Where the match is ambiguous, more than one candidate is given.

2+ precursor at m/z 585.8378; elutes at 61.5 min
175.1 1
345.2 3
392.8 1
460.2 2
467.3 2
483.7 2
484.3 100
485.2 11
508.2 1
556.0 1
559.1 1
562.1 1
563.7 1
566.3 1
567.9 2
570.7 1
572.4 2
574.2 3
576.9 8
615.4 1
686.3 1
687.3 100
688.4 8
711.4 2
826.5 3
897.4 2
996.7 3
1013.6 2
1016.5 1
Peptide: (tmt)-DGGIDPLVR (very strong)
Mods: a TMT 6/10/11-plex tag on the N-terminus; Theoretical neutral mass: 1169.6607 Da; Precursor error: +0.3 ppm; Matched intensity: 90%; Bond coverage: 5 of 8; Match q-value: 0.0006; Taxon: Homo sapiens; Order not shown by the fragments: G2-I4, P6-L7
Peak labels: 175.1 = y1; 345.2 = b1; 484.3 = y4; 485.2 = y4+i; 572.4 = b4; 576.9 = precursor-18^2; 687.3 = b5; 688.4 = b5+i; 826.5 = y8; 897.4 = b7; 996.7 = b8

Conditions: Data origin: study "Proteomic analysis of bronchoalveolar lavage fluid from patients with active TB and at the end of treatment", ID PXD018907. Sample origin: Homo sapiens. Conditions of this sample: material: bronchoalveolar lavage fluid supernatant; mixed groups: active TB pretreatment and end of treatment in one TMT set; extract: albumin and IgG depleted, C18 StageTip fractionated peptides; fraction: fraction 1. Enzyme: trypsin. The instrument in this experiment was Orbitrap Fusion Lumos; ions were fragmented by CID. MS2 resolution: low (0.5 m/z tolerance).